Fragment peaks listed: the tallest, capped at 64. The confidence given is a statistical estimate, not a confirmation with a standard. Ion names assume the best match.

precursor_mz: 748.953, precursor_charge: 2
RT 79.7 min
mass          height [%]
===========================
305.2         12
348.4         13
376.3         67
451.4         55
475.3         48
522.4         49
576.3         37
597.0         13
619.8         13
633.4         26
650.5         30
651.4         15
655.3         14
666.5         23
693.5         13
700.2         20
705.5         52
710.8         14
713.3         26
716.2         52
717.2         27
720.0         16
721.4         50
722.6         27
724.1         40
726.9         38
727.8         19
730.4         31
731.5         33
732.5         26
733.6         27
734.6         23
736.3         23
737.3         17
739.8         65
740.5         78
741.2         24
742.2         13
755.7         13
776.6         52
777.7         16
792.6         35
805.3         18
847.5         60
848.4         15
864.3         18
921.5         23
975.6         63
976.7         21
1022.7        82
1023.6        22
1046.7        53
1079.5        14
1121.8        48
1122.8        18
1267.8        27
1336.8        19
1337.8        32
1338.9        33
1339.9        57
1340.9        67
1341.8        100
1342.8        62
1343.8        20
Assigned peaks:
- y1 +K[TMTpro], 451.4
- y2 +A, 522.4
- y3 +Q, 650.5
- y4 +A, 721.4
- y5 +A, 792.6
- y6 +E, 921.5
- y7 +T, 1022.7
- y8 +V, 1121.8
- b1 +[TMTpro]-A, 376.3
- b2 +V, 475.3
- b3 +T, 576.3
- b4 +E, 705.5
- b5 +A, 776.6
- b6 +A, 847.5
- b7 +Q, 975.6
- b8 +A, 1046.7
- y3-NH3, 633.4
- a1, 348.4
- prec-H2O^2+, 739.8
- y3 isotope, 651.4
- b5 isotope, 777.7
- b6 isotope, 848.4
- b7 isotope, 976.7
- y7 isotope, 1023.6
- y8 isotope, 1122.8
Top candidate: [TMTpro]-AVTEAAQAK[TMTpro], 99%
Modifications: a TMTpro tag on the N-terminus and a TMTpro tag on K9
Calculated mass: 1495.8855 Da
Backbone bonds with an ion: 8 of 8
Protein match: Centrosome-associated protein ALMS1 (ALMS1, Q8TCU4)
Residues: 3386-3394
Precursor neutral mass: 1495.891 Da
Residues the ladder does not order: none

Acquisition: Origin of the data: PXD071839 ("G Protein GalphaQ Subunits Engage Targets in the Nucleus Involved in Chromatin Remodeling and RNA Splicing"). Species sampled: Homo sapiens. Recorded for this sample: strain: HEK293A; material: cells; extract: streptavidin pulldown of biotinylated proteins; multiplexed conditions: Galphaq(Q209L)-TurboID, Galphaq(wild type)-TurboID, TurboID-CaaX control. Digestion enzyme: trypsin. Instrument: Orbitrap Fusion; fragmentation: CID. The fragment scans are low resolution (about ±0.5 m/z).